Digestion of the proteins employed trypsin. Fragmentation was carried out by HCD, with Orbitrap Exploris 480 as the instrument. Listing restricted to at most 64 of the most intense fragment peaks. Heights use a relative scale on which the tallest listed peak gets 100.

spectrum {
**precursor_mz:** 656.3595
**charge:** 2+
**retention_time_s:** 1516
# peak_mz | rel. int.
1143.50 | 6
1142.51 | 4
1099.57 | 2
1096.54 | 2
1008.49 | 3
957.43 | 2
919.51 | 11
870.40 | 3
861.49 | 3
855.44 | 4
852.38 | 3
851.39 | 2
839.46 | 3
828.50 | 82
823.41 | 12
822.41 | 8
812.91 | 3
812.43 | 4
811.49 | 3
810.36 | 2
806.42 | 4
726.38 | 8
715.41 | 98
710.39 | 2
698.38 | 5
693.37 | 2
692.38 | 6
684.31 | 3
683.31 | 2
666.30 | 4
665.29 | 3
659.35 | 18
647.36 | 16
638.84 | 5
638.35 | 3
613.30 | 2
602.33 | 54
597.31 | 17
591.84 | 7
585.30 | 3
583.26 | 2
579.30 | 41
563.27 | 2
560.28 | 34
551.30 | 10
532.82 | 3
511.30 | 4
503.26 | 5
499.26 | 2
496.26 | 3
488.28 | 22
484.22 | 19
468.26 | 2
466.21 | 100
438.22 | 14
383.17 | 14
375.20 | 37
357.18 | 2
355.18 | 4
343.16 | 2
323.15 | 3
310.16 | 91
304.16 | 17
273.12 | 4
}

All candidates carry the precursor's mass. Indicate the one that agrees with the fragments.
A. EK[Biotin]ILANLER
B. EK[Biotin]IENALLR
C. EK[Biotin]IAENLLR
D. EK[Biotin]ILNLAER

D. Matched b and y ions: 8 for A, 5 for B, 5 for C and 10 for D.

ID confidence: strong
What each peak is: y2+ at 304.16; y3+ at 375.20; b2-H2O+ at 466.21; internal K[Biotin]I at 468.26; b2+ at 484.22; y4+ at 488.28; b7-NH3++ at 496.26; b3-H2O+ at 579.30; y5-NH3+ at 585.30; y8++ at 591.84; b3+ at 597.31; y5+ at 602.33; precursor-H2O++ at 647.36; b4-H2O+ at 692.38; y6-NH3+ at 698.38; b4+ at 710.39; y6+ at 715.41; b5-H2O+ at 806.42; y7+ at 828.50; b6-H2O+ at 919.51